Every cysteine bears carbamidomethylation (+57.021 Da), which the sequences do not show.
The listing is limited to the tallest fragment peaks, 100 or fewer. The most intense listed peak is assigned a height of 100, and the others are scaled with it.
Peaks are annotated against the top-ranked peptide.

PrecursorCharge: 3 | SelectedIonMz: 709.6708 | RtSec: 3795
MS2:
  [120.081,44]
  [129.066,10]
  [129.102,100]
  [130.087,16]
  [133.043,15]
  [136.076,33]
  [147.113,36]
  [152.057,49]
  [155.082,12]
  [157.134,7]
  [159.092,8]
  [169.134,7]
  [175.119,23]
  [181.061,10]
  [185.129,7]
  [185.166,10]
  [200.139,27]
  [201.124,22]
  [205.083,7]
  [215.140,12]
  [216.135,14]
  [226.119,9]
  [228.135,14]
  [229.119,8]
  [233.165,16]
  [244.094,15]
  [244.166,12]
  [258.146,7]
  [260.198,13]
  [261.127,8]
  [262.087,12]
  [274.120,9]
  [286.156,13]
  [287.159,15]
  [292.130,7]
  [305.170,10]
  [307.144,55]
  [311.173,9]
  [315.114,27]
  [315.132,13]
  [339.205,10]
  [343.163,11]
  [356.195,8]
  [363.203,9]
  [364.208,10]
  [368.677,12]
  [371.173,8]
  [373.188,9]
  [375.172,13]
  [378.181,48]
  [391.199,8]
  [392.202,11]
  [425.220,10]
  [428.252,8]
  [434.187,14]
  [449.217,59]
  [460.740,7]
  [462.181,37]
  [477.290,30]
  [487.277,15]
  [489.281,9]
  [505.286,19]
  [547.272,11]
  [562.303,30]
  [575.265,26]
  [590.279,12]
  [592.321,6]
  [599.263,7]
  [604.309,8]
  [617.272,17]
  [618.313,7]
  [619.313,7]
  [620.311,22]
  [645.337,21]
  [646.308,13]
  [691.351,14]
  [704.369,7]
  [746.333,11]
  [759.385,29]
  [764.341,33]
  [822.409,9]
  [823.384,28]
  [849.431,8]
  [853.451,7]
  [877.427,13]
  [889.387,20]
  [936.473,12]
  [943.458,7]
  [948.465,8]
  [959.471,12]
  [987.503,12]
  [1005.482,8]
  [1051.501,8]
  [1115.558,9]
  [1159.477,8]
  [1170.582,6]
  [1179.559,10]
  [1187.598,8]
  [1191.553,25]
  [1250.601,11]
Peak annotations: y1 +K (147.113) | y2 +C (307.144) | y3 +A (378.181) | y4 +A (449.217) | y5 +L (562.303) | y7 +NM[Oxidation] (823.384) | y8 +I (936.473) | y9 +D (1051.501) | y11 +GA (1179.559) | y11 2+ (590.279) | y12 +A (1250.601) | b6 (617.272) | b7 +F (764.341) | b8 +I (877.427) | b9 +A (948.465) | b10 +G (1005.482) | b12 +AD (1191.553) | y1-H2O (129.102) | y1-NH3 (130.087) | y6-CH4SO (645.337) | y7-CH4SO (759.385) | y11-CH4SO (1115.558) | b6-H2O (599.263) | b7-H2O (746.333) | a8 (849.431) | int. GAD (244.094) | int. PGC (315.114) | int. AGAD (315.132) | int. DIN (343.163) | int. INM[Oxidation] (375.172) | int. PGCF (462.181) | int. PGCFI (575.265) | Imm-F (120.081) | Imm-C(cam) (133.043)
Best candidate: SSKPGCFIAGADINM[Oxidation]LAACK
Probability: 99%
Calculated mass: 2125.9959 Da | Precursor mass error: -2.5 ppm | Source protein: Trifunctional enzyme subunit alpha, mitochondrial (HADHA, P40939) | Residues the ladder does not order: S1-C6, N14-M15

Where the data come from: Origin (species): Homo sapiens. Conditions of this sample: clinical group: histologically normal; time: fetal; material: liver; extract: basic reversed-phase peptide fractionation; method: basic reversed-phase fractionation, LTQ Orbitrap Elite; fraction: 18. The technique used to fragment the peptides was HCD.